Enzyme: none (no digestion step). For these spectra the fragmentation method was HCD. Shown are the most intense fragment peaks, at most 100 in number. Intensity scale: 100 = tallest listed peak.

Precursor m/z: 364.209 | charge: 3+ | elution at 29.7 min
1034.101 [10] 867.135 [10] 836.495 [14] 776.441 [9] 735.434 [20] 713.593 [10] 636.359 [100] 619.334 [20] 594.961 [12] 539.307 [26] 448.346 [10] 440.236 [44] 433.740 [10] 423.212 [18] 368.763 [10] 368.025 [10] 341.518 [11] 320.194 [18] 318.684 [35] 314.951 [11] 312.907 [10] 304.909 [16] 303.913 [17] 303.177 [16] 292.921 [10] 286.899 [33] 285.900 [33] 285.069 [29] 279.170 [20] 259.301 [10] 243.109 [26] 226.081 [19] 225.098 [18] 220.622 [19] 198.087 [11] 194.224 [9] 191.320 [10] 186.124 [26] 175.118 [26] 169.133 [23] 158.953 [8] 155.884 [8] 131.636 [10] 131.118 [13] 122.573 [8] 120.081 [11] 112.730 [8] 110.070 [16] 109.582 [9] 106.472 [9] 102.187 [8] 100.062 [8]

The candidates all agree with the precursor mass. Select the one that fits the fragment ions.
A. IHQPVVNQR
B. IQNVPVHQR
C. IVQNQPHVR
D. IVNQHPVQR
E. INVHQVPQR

B (IQNVPVHQR).

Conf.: 99%
Fragment assignments: imm H (110.070), y1 (175.118), y3++ (220.622), y2 (303.177), y5++ (318.684), y3-NH3 (423.212), y3 (440.236), y4 (539.307), y5-NH3 (619.334), y5 (636.359), y6 (735.434)